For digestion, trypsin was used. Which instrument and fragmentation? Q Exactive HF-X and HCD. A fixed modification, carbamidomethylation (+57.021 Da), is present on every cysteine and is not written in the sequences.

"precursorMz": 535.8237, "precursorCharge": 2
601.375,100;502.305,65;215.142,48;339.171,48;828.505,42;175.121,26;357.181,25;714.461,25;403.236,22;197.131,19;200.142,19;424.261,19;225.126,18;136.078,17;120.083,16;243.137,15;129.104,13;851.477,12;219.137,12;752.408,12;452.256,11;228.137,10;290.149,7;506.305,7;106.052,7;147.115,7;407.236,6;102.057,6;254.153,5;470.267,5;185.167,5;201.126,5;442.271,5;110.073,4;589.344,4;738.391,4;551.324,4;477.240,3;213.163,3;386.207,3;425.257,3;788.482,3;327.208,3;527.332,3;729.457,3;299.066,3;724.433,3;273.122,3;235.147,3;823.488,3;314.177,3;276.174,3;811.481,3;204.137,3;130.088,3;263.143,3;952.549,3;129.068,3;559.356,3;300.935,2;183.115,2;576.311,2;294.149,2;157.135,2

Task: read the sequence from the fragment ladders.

The precursor ion (m/z 535.8237, charge 2+) has a neutral mass of 1069.633 Da.

y ions in order from the C-terminus, measured from water plus a proton (19.018):
y1 175.121: +156.103 = R
y2 290.149: +115.028 = D
y3 403.236: +113.087 = L/I
y4 502.305: +99.069 = V
y5 601.375: +99.070 = V
y6 714.461: +113.086 = L/I
y7 828.505: +114.044 = N
Final y -> MH+: 242.14 = a mass that would fit E + L/I, or K + N

b series, N-terminal residue first, counted from a proton (1.007):
b2 243.137: +242.130 = a mass that would fit E + L/I, or K + N
b3 357.181: +114.044 = N
b4 470.267: +113.086 = L/I

From these steps alone: {242.130}NLVVLDR. Mass does not tell L from I, so L stands for either.

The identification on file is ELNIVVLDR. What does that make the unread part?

242.130: EL, 242.127 by calculation
Whole peptide: calculated 1069.613 Da, measured 1069.633.

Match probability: 99%
Annotation: a1 102.057, y1 175.121, IV-CO internal 185.167, LN-CO internal 200.142, IV internal 213.163, a2 215.142, b2-H2O 225.126, LN internal 228.137, b2 243.137, y2-NH3 273.122, y2 290.149, NIV internal 327.208, b3-H2O 339.171, b3 357.181, y3-NH3 386.207, y3 403.236, a4 442.271, b4-H2O 452.256, b4 470.267, y4 502.305, b5-H2O 551.324, y5 601.375, y6 714.461, y7-NH3 811.481, y7 828.505